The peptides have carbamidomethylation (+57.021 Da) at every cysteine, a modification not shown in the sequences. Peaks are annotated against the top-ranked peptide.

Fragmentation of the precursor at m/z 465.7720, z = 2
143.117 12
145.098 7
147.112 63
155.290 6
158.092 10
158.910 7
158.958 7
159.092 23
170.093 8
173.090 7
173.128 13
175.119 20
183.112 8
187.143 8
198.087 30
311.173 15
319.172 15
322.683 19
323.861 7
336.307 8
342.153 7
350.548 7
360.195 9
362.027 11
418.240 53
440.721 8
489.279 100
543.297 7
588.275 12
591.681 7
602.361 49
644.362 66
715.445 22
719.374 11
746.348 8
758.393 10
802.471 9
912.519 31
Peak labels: 175.119 (y1 +R), 319.172 (y3 +SG), 418.240 (y4 +V), 489.279 (y5 +A), 602.361 (y6 +L), 715.445 (y7 +L), 802.471 (y8 +S), 158.092 (y1-NH3), 198.087 (b2-H2O), 311.173 (b3-H2O)
Proposed sequence: QSLLAVSGR
Est. probability: 99%
PTMs: none
Formula: C39H71N13O13
Calculated monoisotopic mass: 929.5294 Da
Precursor mass error: +0.0 ppm
Cleavages seen: 7 of 8
From protein: DMAP1-binding domain-containing protein (dip-2, A0A061AD00)
Position in protein: 909-917
Organism: Caenorhabditis elegans
Residues whose order the peaks leave open: S7-G8

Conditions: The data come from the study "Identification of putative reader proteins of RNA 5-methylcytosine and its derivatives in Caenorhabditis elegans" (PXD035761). Species sampled: Caenorhabditis elegans. The sample: material: whole worm lysate, RNA bait pulldown; time: gravid adult; medium: NGM plates with E. coli HB101. Digested with trypsin. Instrument = Q Exactive. Fragment peaks have been charge-reduced to 1+ wherever their charge could be determined.